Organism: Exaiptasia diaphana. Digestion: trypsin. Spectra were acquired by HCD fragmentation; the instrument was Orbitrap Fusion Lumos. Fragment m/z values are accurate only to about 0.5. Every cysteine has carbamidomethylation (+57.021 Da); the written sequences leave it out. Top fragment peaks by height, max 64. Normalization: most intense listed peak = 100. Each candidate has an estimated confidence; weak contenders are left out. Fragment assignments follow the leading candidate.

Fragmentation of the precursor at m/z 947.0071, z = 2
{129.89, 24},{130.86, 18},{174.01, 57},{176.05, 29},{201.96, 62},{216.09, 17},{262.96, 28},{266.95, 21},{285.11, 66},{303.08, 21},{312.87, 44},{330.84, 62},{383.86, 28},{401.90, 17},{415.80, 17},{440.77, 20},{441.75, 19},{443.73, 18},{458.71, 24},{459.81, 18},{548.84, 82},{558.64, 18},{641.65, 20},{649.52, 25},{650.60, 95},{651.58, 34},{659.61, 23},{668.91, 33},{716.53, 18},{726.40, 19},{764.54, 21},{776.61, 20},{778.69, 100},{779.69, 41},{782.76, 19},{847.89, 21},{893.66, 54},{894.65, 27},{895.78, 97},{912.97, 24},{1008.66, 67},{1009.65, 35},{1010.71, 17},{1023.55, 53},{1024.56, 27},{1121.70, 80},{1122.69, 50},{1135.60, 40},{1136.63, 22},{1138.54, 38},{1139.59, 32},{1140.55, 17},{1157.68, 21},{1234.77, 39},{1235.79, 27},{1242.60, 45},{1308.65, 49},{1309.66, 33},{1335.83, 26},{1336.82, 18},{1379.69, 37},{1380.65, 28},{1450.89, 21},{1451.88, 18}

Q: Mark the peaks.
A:
y5 650.60
y5 iso1 651.58
y11-H2O 2+ or b6 659.61
y6 778.69
y6 iso1 779.69
y13 2+ or b14-H2O 2+ 782.76
y7 893.66
y7 iso1 894.65
y8 1008.66
y8 iso1 1009.65
y9 1121.70
y9 iso1 1122.69
y10 1234.77
y10 iso1 1235.79
y11 1335.83
y11 iso1 1336.82
y12 1450.89
y12 iso1 1451.88

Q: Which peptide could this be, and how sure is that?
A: TVELDTLLDDKPIQHR, probability 0.99

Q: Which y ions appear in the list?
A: y5, y6, y7, y8, y9, y10, y11 and y12.

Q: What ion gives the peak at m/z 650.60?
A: Ion y5 is the peak at m/z 650.60: the last 5 residues (PIQHR), charge 1+.

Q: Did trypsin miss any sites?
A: Missed cleavages: none.

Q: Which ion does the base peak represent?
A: mz=778.69; ion=y6; description=the last 6 residues (KPIQHR), charge 1+